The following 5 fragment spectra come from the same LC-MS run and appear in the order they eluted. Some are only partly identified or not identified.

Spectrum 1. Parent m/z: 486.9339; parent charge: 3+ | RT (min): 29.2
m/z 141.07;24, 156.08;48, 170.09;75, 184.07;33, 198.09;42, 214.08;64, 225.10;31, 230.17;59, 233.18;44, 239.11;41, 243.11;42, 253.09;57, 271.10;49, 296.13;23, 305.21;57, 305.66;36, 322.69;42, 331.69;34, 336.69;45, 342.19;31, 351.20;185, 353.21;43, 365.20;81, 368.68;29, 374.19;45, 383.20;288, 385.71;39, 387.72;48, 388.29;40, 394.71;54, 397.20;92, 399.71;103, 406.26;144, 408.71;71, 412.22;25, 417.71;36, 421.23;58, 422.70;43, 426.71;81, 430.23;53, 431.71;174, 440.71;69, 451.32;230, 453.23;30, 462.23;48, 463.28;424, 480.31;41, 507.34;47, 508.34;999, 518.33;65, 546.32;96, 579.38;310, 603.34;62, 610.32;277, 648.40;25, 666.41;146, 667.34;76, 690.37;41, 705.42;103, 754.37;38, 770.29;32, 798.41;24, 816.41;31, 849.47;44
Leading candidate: [TMTpro]-TGM[Oxidation]GS[Dehydrated]GSAGK[TMTpro]
P(correct): 0.50
Other contenders: [TMTpro]-TGM[Oxidation]GSGS[Dehydrated]AGK[TMTpro] (confidence 0.25)
These differ only in where the modification sits.
Measured neutral mass: 1457.780 Da
What each peak is (top candidate):
m/z 141.07;24 <unassigned>, 156.08;48 <unassigned>, 170.09;75 <unassigned>, 184.07;33 <int GS[Dehydrated]G>, 198.09;42 <unassigned>, 214.08;64 <int S[Dehydrated]GS>, 225.10;31 <unassigned>, 230.17;59 <unassigned>, 233.18;44 <unassigned>, 239.11;41 <unassigned>, 243.11;42 <unassigned>, 253.09;57 <unassigned>, 271.10;49 <int GS[Dehydrated]GS>, 296.13;23 <unassigned>, 305.21;57 <whole tag>, 305.66;36 <unassigned>, 322.69;42 <unassigned>, 331.69;34 <unassigned>, 336.69;45 <unassigned>, 342.19;31 <unassigned>, 351.20;185 <unassigned>, 353.21;43 <y(5)-H2O(2+)>, 365.20;81 <unassigned>, 368.68;29 <unassigned>, 374.19;45 <unassigned>, 383.20;288 <unassigned>, 385.71;39 <unassigned>, 387.72;48 <y(6)-H2O(2+)>, 388.29;40 <unassigned>, 394.71;54 <unassigned>, 397.20;92 <unassigned>, 399.71;103 <unassigned>, 406.26;144 <b(1)>, 408.71;71 <unassigned>, 412.22;25 <unassigned>, 417.71;36 <unassigned>, 421.23;58 <unassigned>, 422.70;43 <unassigned>, 426.71;81 <unassigned>, 430.23;53 <unassigned>, 431.71;174 <unassigned>, 440.71;69 <unassigned>, 451.32;230 <y(1)>, 453.23;30 <unassigned>, 462.23;48 <unassigned>, 463.28;424 <b(2)>, 480.31;41 <unassigned>, 507.34;47 <unassigned>, 508.34;999 <y(2)>, 518.33;65 <unassigned>, 546.32;96 <b(3)-CH4SO>, 579.38;310 <y(3)>, 603.34;62 <b(4)-CH4SO>, 610.32;277 <b(3)>, 648.40;25 <y(4)-H2O>, 666.41;146 <y(4)>, 667.34;76 <b(4)>, 690.37;41 <unassigned>, 705.42;103 <y(5)-H2O>, 754.37;38 <unassigned>, 770.29;32 <unassigned>, 798.41;24 <unassigned>, 816.41;31 <b(7)-CH4SO>, 849.47;44 <y(7)>

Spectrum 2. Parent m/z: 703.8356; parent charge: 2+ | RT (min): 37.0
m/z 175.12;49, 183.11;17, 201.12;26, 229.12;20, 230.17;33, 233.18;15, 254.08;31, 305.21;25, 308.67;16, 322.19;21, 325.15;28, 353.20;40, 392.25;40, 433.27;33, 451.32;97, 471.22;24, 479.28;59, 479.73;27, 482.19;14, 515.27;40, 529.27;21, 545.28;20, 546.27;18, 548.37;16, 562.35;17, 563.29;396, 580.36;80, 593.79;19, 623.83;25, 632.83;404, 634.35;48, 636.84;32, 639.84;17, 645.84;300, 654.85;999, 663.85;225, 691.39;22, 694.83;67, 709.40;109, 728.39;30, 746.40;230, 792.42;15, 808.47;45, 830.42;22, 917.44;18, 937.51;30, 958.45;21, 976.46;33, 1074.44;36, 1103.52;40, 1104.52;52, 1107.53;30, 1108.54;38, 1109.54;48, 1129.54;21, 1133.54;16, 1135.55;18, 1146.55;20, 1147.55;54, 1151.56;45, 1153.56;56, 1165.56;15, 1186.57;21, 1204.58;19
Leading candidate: [TMTpro]-SSPTS[Phospho]PGSFR
P(correct): 0.95
Monoisotopic mass: 1405.6564 Da
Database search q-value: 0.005
Measured neutral mass: 1405.657 Da
Specificity: one end was not made by the enzyme
What each peak is:
m/z 175.12;49 <y(1)>, 183.11;17 <unassigned>, 201.12;26 <unassigned>, 229.12;20 <unassigned>, 230.17;33 <unassigned>, 233.18;15 <unassigned>, 254.08;31 <unassigned>, 305.21;25 <whole tag>, 308.67;16 <unassigned>, 322.19;21 <y(2)>, 325.15;28 <unassigned>, 353.20;40 <unassigned>, 392.25;40 <b(1)>, 433.27;33 <unassigned>, 451.32;97 <unassigned>, 471.22;24 <unassigned>, 479.28;59 <b(2)>, 479.73;27 <unassigned>, 482.19;14 <unassigned>, 515.27;40 <unassigned>, 529.27;21 <unassigned>, 545.28;20 <y(5)-H2O>, 546.27;18 <y(5)-NH3>, 548.37;16 <unassigned>, 562.35;17 <unassigned>, 563.29;396 <y(5)>, 580.36;80 <unassigned>, 593.79;19 <unassigned>, 623.83;25 <unassigned>, 632.83;404 <unassigned>, 634.35;48 <unassigned>, 636.84;32 <unassigned>, 639.84;17 <unassigned>, 645.84;300 <unassigned>, 654.85;999 <parent-H3PO4(2+)>, 663.85;225 <unassigned>, 691.39;22 <unassigned>, 694.83;67 <parent-H2O(2+)>, 709.40;109 <unassigned>, 728.39;30 <unassigned>, 746.40;230 <b(5)-H3PO4>, 792.42;15 <unassigned>, 808.47;45 <unassigned>, 830.42;22 <y(8)-H3PO4>, 917.44;18 <y(9)-H3PO4>, 937.51;30 <unassigned>, 958.45;21 <unassigned>, 976.46;33 <unassigned>, 1074.44;36 <unassigned>, 1103.52;40 <unassigned>, 1104.52;52 <unassigned>, 1107.53;30 <unassigned>, 1108.54;38 <unassigned>, 1109.54;48 <unassigned>, 1129.54;21 <unassigned>, 1133.54;16 <unassigned>, 1135.55;18 <unassigned>, 1146.55;20 <unassigned>, 1147.55;54 <unassigned>, 1151.56;45 <unassigned>, 1153.56;56 <unassigned>, 1165.56;15 <unassigned>, 1186.57;21 <unassigned>, 1204.58;19 <unassigned>

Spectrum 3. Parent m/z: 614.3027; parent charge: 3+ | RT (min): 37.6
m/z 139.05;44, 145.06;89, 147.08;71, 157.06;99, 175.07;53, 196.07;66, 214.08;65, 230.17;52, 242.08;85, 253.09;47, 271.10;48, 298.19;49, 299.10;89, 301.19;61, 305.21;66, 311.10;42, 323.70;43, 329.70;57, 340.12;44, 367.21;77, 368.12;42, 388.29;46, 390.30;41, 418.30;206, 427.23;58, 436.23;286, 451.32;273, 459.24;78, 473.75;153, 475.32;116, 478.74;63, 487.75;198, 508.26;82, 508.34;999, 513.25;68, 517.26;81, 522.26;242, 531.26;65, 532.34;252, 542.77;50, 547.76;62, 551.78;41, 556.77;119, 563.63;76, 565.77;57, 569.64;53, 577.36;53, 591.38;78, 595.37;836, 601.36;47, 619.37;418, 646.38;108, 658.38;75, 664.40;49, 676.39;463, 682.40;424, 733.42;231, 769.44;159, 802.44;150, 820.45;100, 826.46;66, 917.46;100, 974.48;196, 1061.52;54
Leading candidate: [TMTpro]-LGGSGGSN[Deamidated]GS[Phospho]SSGK[TMTpro]
P(correct): 0.90
Monoisotopic mass: 1839.8861 Da
Measured neutral mass: 1839.886 Da
What each peak is:
m/z 139.05;44 <unassigned>, 145.06;89 <int GS>, 147.08;71 <int SS-CO>, 157.06;99 <int SS-H2O>, 175.07;53 <int SS>, 196.07;66 <unassigned>, 214.08;65 <unassigned>, 230.17;52 <unassigned>, 242.08;85 <unassigned>, 253.09;47 <unassigned>, 271.10;48 <unassigned>, 298.19;49 <y(3)(2+)>, 299.10;89 <unassigned>, 301.19;61 <unassigned>, 305.21;66 <whole tag>, 311.10;42 <unassigned>, 323.70;43 <unassigned>, 329.70;57 <unassigned>, 340.12;44 <unassigned>, 367.21;77 <unassigned>, 368.12;42 <unassigned>, 388.29;46 <unassigned>, 390.30;41 <a(1)>, 418.30;206 <b(1)>, 427.23;58 <unassigned>, 436.23;286 <unassigned>, 451.32;273 <y(1)>, 459.24;78 <unassigned>, 473.75;153 <unassigned>, 475.32;116 <b(2)>, 478.74;63 <unassigned>, 487.75;198 <unassigned>, 508.26;82 <unassigned>, 508.34;999 <y(2)>, 513.25;68 <unassigned>, 517.26;81 <unassigned>, 522.26;242 <unassigned>, 531.26;65 <unassigned>, 532.34;252 <b(3)>, 542.77;50 <unassigned>, 547.76;62 <unassigned>, 551.78;41 <unassigned>, 556.77;119 <unassigned>, 563.63;76 <unassigned>, 565.77;57 <unassigned>, 569.64;53 <unassigned>, 577.36;53 <y(3)-H2O>, 591.38;78 <a(4)>, 595.37;836 <y(3)>, 601.36;47 <b(4)-H2O>, 619.37;418 <b(4)>, 646.38;108 <unassigned>, 658.38;75 <b(5)-H2O>, 664.40;49 <y(4)-H2O>, 676.39;463 <b(5)>, 682.40;424 <y(4)>, 733.42;231 <b(6)>, 769.44;159 <unassigned>, 802.44;150 <b(7)-H2O>, 820.45;100 <b(7)>, 826.46;66 <unassigned>, 917.46;100 <b(8)-H2O>, 974.48;196 <b(9)-H2O>, 1061.52;54 <b(10)-H3PO4>

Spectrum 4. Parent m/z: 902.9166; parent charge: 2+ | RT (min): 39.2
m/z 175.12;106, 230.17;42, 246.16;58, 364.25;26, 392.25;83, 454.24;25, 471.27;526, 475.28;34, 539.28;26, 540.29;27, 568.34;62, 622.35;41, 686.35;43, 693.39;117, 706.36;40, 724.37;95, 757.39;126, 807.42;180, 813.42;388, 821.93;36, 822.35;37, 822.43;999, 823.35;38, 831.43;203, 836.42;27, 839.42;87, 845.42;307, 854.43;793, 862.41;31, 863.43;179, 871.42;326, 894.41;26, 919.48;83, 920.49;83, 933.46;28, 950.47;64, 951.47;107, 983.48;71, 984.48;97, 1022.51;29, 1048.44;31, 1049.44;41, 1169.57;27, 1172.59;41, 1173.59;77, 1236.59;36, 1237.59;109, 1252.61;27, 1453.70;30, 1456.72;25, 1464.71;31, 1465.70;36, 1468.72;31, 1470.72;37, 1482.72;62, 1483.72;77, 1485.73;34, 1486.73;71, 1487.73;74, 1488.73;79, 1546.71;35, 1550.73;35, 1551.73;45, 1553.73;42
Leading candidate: [TMTpro]-SM[Oxidation]FAPEPSS[Phospho]PGAAR
P(correct): 0.95
Monoisotopic mass: 1803.8187 Da
Measured neutral mass: 1803.819 Da
Specificity: one end was not made by the enzyme
What each peak is:
m/z 175.12;106 <y(1)>, 230.17;42 <unassigned>, 246.16;58 <y(2)>, 364.25;26 <a(1)>, 392.25;83 <b(1)>, 454.24;25 <y(5)-NH3>, 471.27;526 <y(5)>, 475.28;34 <b(2)-CH4SO>, 539.28;26 <b(2)>, 540.29;27 <y(6)-H3PO4>, 568.34;62 <unassigned>, 622.35;41 <b(3)-CH4SO>, 686.35;43 <b(3)>, 693.39;117 <b(4)-CH4SO>, 706.36;40 <unassigned>, 724.37;95 <y(8)-H3PO4>, 757.39;126 <b(4)>, 807.42;180 <unassigned>, 813.42;388 <unassigned>, 821.93;36 <unassigned>, 822.35;37 <y(8)>, 822.43;999 <unassigned>, 823.35;38 <y(8) isotope>, 831.43;203 <unassigned>, 836.42;27 <unassigned>, 839.42;87 <unassigned>, 845.42;307 <unassigned>, 854.43;793 <unassigned>, 862.41;31 <unassigned>, 863.43;179 <unassigned>, 871.42;326 <unassigned>, 894.41;26 <unassigned>, 919.48;83 <b(6)-CH4SO>, 920.49;83 <b(6)-CH4SO isotope>, 933.46;28 <unassigned>, 950.47;64 <y(10)-H3PO4>, 951.47;107 <unassigned>, 983.48;71 <b(6)>, 984.48;97 <unassigned>, 1022.51;29 <unassigned>, 1048.44;31 <y(10)>, 1049.44;41 <unassigned>, 1169.57;27 <unassigned>, 1172.59;41 <unassigned>, 1173.59;77 <unassigned>, 1236.59;36 <b(9)-H3PO4>, 1237.59;109 <unassigned>, 1252.61;27 <unassigned>, 1453.70;30 <unassigned>, 1456.72;25 <unassigned>, 1464.71;31 <unassigned>, 1465.70;36 <unassigned>, 1468.72;31 <unassigned>, 1470.72;37 <unassigned>, 1482.72;62 <unassigned>, 1483.72;77 <unassigned>, 1485.73;34 <unassigned>, 1486.73;71 <unassigned>, 1487.73;74 <unassigned>, 1488.73;79 <unassigned>, 1546.71;35 <unassigned>, 1550.73;35 <unassigned>, 1551.73;45 <unassigned>, 1553.73;42 <unassigned>

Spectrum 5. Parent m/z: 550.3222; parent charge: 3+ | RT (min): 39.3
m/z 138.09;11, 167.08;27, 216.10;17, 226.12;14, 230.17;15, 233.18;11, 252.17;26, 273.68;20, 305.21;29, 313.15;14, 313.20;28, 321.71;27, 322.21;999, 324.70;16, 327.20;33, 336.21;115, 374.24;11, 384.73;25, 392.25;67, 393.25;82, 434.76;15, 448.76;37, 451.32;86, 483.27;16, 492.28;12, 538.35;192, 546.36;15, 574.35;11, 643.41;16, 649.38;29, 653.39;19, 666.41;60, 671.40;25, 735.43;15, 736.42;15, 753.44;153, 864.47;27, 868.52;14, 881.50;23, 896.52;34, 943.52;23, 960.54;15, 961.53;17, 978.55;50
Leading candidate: [TMTpro]-SLS[Dehydrated]PPQSQSK[TMTpro]
P(correct): 0.80
Measured neutral mass: 1647.945 Da
What each peak is:
m/z 138.09;11 <unassigned>, 167.08;27 <unassigned>, 216.10;17 <unassigned>, 226.12;14 <unassigned>, 230.17;15 <unassigned>, 233.18;11 <unassigned>, 252.17;26 <unassigned>, 273.68;20 <unassigned>, 305.21;29 <whole tag>, 313.15;14 <int PQS>, 313.20;28 <unassigned>, 321.71;27 <unassigned>, 322.21;999 <unassigned>, 324.70;16 <y(3)-H2O(2+)>, 327.20;33 <unassigned>, 336.21;115 <unassigned>, 374.24;11 <unassigned>, 384.73;25 <unassigned>, 392.25;67 <b(1)>, 393.25;82 <unassigned>, 434.76;15 <unassigned>, 448.76;37 <unassigned>, 451.32;86 <y(1)>, 483.27;16 <unassigned>, 492.28;12 <unassigned>, 538.35;192 <y(2)>, 546.36;15 <a(3)>, 574.35;11 <b(3)>, 643.41;16 <a(4)>, 649.38;29 <y(3)-NH3>, 653.39;19 <b(4)-H2O>, 666.41;60 <y(3)>, 671.40;25 <b(4)>, 735.43;15 <y(4)-H2O>, 736.42;15 <unassigned>, 753.44;153 <y(4)>, 864.47;27 <y(5)-NH3>, 868.52;14 <a(6)>, 881.50;23 <y(5)>, 896.52;34 <b(6)>, 943.52;23 <unassigned>, 960.54;15 <y(6)-H2O>, 961.53;17 <y(6)-NH3>, 978.55;50 <y(6)>

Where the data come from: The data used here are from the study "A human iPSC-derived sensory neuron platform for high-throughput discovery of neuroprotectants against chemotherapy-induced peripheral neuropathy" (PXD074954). Material from Homo sapiens was analysed. The sample: run type: fraction series; extract: Fe-NTA phosphopeptide enrichment; fraction: 24. The digestion used trypsin. Recorded with HCD fragmentation (instrument: Orbitrap Ascend).